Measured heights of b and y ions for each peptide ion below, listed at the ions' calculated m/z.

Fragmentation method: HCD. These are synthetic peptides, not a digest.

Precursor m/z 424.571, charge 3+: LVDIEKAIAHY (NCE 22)
182.081/46 = y1+
213.160/124 = b2+
319.140/23 = y2+
328.187/21 = b3+
351.700/8 = y6++
390.177/29 = y3+
416.222/23 = y7++
472.764/66 = y8++
503.261/15 = y4+
530.277/999 = y9++
545.816/9 = b10++
574.298/53 = y5+
579.811/533 = y10++
702.393/27 = y6+
831.436/28 = y7+

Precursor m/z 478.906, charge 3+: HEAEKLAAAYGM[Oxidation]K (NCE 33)
147.113/213 = y1+
257.620/13 = y4++
267.109/999 = b2+
293.139/26 = y5++
294.148/144 = y2+
298.145/66 = b5++
328.657/16 = y6++
338.146/298 = b3+
351.170/350 = y3+
354.687/602 = b6++
364.176/19 = y7++
390.206/354 = b7++
420.718/7 = y8++
425.725/84 = b8++
461.243/68 = b9++
467.188/525 = b4+
484.765/37 = y9++
514.233/274 = y4+
542.775/17 = b10++
549.287/15 = y10++
584.805/24 = y11++
585.270/280 = y5+
595.283/328 = b5+
644.803/3 = b12++
649.326/31 = y12++
656.307/310 = y6+
708.367/32 = b6+
727.344/310 = y7+
779.405/21 = b7+
840.428/55 = y8+
850.442/14 = b8+
921.479/11 = b9+
968.523/7 = y9+
1141.564/3 = b11+

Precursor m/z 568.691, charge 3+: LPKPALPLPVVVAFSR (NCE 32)
175.119/47 = y1+
211.144/119 = b2+
262.151/37 = y2+
290.166/11 = y5++
310.710/19 = b6++
339.239/48 = b3+
339.700/8 = y6++
359.237/317 = b7++
409.219/217 = y3+
415.779/114 = b8++
436.292/38 = b4+
437.761/501 = y8++
464.305/166 = b9++
480.257/532 = y4+
507.329/124 = b5+
513.839/93 = b10++
542.829/4 = y10++
563.373/29 = b11++
579.325/749 = y5+
612.908/5 = b12++
620.413/436 = b6+
648.426/6 = b13++
678.393/999 = y6+
717.466/257 = b7+
747.464/11 = y14++
777.462/272 = y7+
795.990/5 = y15++
830.550/580 = b8+
874.515/995 = y8+
987.599/35 = y9+
1026.671/88 = b10+
1084.651/26 = y10+
1125.739/31 = b11+